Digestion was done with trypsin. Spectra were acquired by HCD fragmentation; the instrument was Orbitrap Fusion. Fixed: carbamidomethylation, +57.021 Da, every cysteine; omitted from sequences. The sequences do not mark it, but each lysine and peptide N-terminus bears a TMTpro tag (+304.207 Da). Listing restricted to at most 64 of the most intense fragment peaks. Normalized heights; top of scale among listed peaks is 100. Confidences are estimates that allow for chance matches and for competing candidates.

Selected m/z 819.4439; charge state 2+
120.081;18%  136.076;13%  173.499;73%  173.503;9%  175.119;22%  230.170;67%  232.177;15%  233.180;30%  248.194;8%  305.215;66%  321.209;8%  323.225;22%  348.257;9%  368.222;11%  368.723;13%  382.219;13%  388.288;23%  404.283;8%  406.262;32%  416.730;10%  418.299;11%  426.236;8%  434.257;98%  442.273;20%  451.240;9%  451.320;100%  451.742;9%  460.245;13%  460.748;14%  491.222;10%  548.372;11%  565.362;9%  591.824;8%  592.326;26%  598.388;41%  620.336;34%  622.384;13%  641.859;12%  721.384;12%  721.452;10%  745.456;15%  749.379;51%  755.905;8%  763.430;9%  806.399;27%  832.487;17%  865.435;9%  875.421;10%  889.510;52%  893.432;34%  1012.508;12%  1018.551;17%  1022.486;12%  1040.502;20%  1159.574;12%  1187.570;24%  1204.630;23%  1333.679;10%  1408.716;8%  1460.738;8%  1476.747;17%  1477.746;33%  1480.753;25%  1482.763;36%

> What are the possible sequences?
1) EWEGSFFK | 0.99

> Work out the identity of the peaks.
m/z 451.320: y1
m/z 434.257: b1
m/z 305.215: tag ion
m/z 889.510: y5
m/z 749.379: b3
m/z 598.388: y2
m/z 620.336: b2
m/z 893.432: b5
m/z 406.262: a1
m/z 806.399: b4
m/z 1187.570: b7
m/z 1204.630: y7
m/z 1040.502: b6
m/z 120.081: F immonium
m/z 1018.551: y6
m/z 832.487: y4
m/z 745.456: y3
m/z 1012.508: a6
m/z 1159.574: a7
m/z 1022.486: b6-H2O
m/z 721.384: a3
m/z 875.421: b5-H2O
m/z 865.435: a5

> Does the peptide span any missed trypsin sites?
Zero missed sites.

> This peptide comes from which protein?
RCG34143 (Krt222, A6HIX3), residues 230 to 237.